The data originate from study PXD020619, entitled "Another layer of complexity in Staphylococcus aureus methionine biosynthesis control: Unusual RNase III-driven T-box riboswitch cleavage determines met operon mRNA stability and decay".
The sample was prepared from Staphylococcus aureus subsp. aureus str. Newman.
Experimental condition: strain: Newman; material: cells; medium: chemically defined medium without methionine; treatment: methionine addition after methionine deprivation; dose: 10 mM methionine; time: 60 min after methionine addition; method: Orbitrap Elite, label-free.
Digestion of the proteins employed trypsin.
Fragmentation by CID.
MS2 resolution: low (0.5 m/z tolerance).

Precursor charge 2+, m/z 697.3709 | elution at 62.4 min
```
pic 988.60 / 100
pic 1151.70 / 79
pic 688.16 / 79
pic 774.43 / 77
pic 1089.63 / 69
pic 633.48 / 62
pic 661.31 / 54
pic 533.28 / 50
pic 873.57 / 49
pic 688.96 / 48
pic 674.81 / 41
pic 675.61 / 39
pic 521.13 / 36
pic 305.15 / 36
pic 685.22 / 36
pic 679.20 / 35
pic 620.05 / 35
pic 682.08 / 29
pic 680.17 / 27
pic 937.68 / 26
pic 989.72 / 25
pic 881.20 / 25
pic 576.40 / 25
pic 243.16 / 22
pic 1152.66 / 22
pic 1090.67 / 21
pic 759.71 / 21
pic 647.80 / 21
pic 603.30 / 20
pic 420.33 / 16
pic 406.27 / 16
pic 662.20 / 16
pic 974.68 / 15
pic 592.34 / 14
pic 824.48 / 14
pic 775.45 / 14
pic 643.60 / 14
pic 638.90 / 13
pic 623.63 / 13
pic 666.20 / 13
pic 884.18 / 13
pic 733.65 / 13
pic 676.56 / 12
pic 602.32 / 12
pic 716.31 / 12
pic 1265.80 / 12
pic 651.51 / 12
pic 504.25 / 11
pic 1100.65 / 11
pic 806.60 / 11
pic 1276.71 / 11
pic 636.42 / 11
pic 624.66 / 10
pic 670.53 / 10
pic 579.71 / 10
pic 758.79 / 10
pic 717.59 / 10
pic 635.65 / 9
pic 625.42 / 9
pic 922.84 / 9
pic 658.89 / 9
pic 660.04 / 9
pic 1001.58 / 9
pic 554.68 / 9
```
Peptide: (cam)-ANYDVLKLDGTK, 0.70; none of these, 0.30
Observed mass: 1392.727 Da
Matched peaks: 243.16 [b2]; 305.15 [y3]; 406.27 [b3]; 420.33 [y4]; 504.25 [b4-17]; 521.13 [b4]; 533.28 [y5]; 576.40 [y10^2]; 592.34 [a5]; 602.32 [b5-18]; 603.30 [b5-17]; 620.05 [b5]; 633.48 [y11^2]; 661.31 [y6]; 662.20 [y6 iso1]; 688.16 [parent-18^2]; 716.31 [b6-17]; 774.43 [y7]; 775.45 [y7 iso1]; 873.57 [y8]; 974.68 [b8]; 988.60 [y9]; 989.72 [y9 iso1]; 1089.63 [b9]; 1090.67 [b9 iso1]; 1151.70 [y10]; 1152.66 [y10 iso1]; 1265.80 [y11]